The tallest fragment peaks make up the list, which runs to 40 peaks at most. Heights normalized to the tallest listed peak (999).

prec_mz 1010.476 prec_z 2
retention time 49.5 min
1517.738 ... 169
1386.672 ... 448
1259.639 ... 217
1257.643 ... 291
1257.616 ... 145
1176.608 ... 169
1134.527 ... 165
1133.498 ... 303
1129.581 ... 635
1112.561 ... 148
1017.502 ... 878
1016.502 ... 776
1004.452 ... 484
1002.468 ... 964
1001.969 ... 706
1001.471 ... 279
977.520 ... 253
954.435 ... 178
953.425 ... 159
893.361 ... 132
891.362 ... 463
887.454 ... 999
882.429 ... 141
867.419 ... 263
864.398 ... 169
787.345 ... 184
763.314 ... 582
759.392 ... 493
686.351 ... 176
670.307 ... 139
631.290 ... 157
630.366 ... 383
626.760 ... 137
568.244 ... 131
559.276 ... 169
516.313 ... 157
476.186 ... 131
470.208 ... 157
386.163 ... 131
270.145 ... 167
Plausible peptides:
  LC(+71.04)SQMEQLEQENQQLK (confidence 99%)
Mods: propionamide on C2 | Elemental formula: C82H138N24O31S2 | Calculated mass: 2018.9401 Da | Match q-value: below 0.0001 | Measured neutral mass: 2018.937 Da | Residues the ladder does not order: L1-Q4, Q13-K16
Identified fragments: 516.313 (y4), 630.366 (y5), 759.392 (y6), 763.314 (b6), 887.454 (y7), 891.362 (b7), 1001.471 (precursor-H2O^2), 1001.969 (precursor-NH3^2), 1002.468 (precursor-NH3^2+i), 1004.452 (b8), 1016.502 (y8), 1017.502 (y8+i), 1112.561 (y9-NH3), 1129.581 (y9), 1133.498 (b9), 1257.643 (y10), 1386.672 (y11), 1517.738 (y12)

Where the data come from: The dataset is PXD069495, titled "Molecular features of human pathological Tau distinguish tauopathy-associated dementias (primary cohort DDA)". Sample from Homo sapiens. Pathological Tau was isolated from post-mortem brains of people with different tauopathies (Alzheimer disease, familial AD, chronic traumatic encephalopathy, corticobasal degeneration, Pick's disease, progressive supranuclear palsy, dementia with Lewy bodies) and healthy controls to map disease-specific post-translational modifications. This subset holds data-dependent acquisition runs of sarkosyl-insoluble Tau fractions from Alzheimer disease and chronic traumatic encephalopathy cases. Sample details: material: cerebral cortex; clinical group: chronic traumatic encephalopathy; extract: sarkosyl-insoluble fraction. Proteolysis: trypsin. The mass spectrometer used for acquisition was timsTOF Pro.